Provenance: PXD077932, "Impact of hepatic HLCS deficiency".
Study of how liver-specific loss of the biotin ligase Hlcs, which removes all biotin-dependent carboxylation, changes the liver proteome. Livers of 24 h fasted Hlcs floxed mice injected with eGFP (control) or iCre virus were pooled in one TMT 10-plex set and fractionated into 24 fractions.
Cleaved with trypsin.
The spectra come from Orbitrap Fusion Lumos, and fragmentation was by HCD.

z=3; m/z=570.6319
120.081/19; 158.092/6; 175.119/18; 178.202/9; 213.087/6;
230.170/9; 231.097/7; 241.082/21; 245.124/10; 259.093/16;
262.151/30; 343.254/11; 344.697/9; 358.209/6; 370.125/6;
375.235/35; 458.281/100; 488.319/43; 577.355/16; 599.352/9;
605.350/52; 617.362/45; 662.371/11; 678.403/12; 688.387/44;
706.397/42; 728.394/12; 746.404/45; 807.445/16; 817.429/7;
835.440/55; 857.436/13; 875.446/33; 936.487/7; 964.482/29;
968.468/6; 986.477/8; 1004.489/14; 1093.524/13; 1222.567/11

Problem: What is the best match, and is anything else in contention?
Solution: {"[TMT6plex]-LDFTEEEELLSR": "99%"}

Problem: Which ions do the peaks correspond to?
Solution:
  458.281 b2
  835.440 b5
  605.350 b3
  617.362 y5
  746.404 y6
  688.387 b4-H2O
  488.319 y4
  706.397 b4
  375.235 y3
  875.446 y7
  262.151 y2
  964.482 b6
  241.082 int(EE-H2O)
  120.081 immonium F
  175.119 y1
  807.445 a5
  259.093 int(EE)
  577.355 a3
  1004.489 y8
  857.436 y7-H2O
  1093.524 b7
  678.403 a4
  728.394 y6-H2O
  343.254 b1
  1222.567 b8
  245.124 y2-NH3
  599.352 y5-H2O
  230.170 intact tag
  986.477 y8-H2O
  936.487 a6
  231.097 int(TE)
  817.429 b5-H2O
  358.209 y3-NH3
  158.092 y1-NH3
  213.087 int(TE-H2O)

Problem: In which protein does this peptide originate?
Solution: Acylcarnitine hydrolase (Ces2c, Q91WG0), residues 476 to 487.

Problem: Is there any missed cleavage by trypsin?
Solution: It has none.

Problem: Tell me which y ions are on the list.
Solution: y1, y2, y3, y4, y5, y6, y7 and y8.

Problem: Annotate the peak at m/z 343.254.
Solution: The signal at m/z 343.254 corresponds to b1, namely the first residue (L), charge 1+.